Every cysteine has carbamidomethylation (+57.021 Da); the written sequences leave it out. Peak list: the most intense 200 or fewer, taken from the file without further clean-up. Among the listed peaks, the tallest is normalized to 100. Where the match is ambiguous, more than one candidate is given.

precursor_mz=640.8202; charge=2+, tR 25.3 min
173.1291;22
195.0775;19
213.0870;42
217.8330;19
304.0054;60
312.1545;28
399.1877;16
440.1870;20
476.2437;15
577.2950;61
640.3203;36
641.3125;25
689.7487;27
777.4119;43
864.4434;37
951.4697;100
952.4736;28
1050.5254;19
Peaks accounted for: [(476.2437, "y5+"), (577.2950, "y6+ +T"), (777.4119, "y8+ +SI"), (864.4434, "y9+ +S"), (951.4697, "y10+ +S"), (1050.5254, "y11+ +V"), (213.0870, "b2-H2O+"), (312.1545, "b3-H2O+"), (399.1877, "b4-H2O+"), (952.4736, "y10+ isotope")]
Candidate: ETVSSSITGQSGK (0.99)
Calculated monoisotopic mass: 1279.6256 Da | Precursor mass error: +0.2 ppm | Share of listed intensity explained: 63% | Backbone bonds with an ion: 6 of 12 | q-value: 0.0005 | From protein: Protein piccolo isoform X1 (pcloa, A0AC58J9N3) | Residues: 2150-2162 | Measured neutral mass: 1279.626 Da

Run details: The sample was sourced from Danio rerio. Conditions of this sample: material: photoreceptor outer segments (retina); genotype: wild type sibling; time: adult, 5 months; extract: sucrose gradient enriched outer segments. The proteins underwent trypsin digestion. Note that the data were acquired on Q Exactive HF with HCD fragmentation.